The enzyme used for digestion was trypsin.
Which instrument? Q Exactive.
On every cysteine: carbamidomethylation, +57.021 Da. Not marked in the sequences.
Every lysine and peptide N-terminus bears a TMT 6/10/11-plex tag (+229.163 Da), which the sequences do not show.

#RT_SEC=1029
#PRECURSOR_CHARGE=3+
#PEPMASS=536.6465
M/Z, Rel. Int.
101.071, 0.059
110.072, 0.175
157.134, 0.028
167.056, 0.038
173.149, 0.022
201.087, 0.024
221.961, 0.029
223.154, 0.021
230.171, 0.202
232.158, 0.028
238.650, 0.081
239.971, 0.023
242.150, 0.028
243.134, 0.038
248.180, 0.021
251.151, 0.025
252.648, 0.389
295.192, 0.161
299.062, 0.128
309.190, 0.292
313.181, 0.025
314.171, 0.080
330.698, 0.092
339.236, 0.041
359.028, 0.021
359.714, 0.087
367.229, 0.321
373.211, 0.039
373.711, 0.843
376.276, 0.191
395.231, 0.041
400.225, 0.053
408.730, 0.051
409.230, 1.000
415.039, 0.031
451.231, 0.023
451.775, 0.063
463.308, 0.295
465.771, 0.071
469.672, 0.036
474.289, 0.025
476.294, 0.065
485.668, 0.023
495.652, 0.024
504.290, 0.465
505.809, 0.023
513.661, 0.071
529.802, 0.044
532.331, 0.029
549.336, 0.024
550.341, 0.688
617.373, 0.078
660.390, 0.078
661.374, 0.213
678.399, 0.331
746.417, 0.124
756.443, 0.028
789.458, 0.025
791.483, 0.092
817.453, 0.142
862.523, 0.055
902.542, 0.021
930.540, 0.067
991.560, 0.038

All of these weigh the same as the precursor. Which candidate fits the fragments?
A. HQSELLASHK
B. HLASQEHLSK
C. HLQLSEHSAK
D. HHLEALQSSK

D
b and y ions matched in the spectrum: 2 for A, 4 for B, 2 for C and 20 for D.

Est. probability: 0.99
Peak identities: 101.071 = imm Q; 110.072 = imm H; 201.087 = internal-EA; 223.154 = y2-18^2+; 230.171 = tag ion; 232.158 = y2^2+; 242.150 = internal-LQ; 243.134 = internal-LE; 251.151 = internal-HL; 252.648 = b2^2+; 309.190 = b3^2+; 314.171 = internal-LEA; 330.698 = y4-18^2+; 339.236 = a1; 367.229 = b1; 373.711 = b4^2+; 376.276 = y1; 400.225 = b5-18^2+; 409.230 = b5^2+; 451.231 = internal-HLEA; 463.308 = y2; 465.771 = b6^2+; 476.294 = a2; 504.290 = b2; 529.802 = b7^2+; 532.331 = y3-18; 550.341 = y3; 617.373 = b3; 660.390 = y4-18; 661.374 = y4-17; 678.399 = y4; 746.417 = b4; 789.458 = a5; 791.483 = y5; 817.453 = b5; 862.523 = y6; 902.542 = a6; 930.540 = b6; 991.560 = y7